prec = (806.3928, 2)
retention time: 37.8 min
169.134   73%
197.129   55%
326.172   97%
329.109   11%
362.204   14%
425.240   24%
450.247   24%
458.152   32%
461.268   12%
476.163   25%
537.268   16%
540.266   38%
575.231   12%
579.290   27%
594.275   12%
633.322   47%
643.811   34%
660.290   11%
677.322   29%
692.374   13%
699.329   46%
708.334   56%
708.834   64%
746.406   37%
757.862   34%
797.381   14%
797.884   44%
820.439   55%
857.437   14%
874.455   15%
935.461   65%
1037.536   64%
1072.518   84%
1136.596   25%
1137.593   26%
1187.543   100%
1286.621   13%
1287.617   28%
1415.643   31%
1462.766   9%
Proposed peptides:
1. PVEVDHDQLEQFR (99%)
Modifications: none; Precursor error: +1.3 ppm; Intensity explained: 72%; Backbone bonds with an ion: 10 of 12; Taxon: Homo sapiens; Order taken from the database: Q11-R13
Interpreted peaks: 169.134 -> a2 | 197.129 -> b2 | 326.172 -> b3 | 425.240 -> b4 | 450.247 -> y3 | 540.266 -> b5 | 579.290 -> y4 | 594.275 -> y9²⁺ | 643.811 -> y10²⁺ | 677.322 -> b6 | 692.374 -> y5 | 699.329 -> y11-H2O²⁺ | 708.334 -> y11²⁺ | 708.834 -> y11²⁺ 13C | 757.862 -> y12²⁺ | 797.381 -> parent-H2O²⁺ | 797.884 -> parent-NH3²⁺ | 820.439 -> y6 | 935.461 -> y7 | 1072.518 -> y8 | 1187.543 -> y9 | 1286.621 -> y10 | 1415.643 -> y11

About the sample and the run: The material is from Homo sapiens. Fragmented using HCD.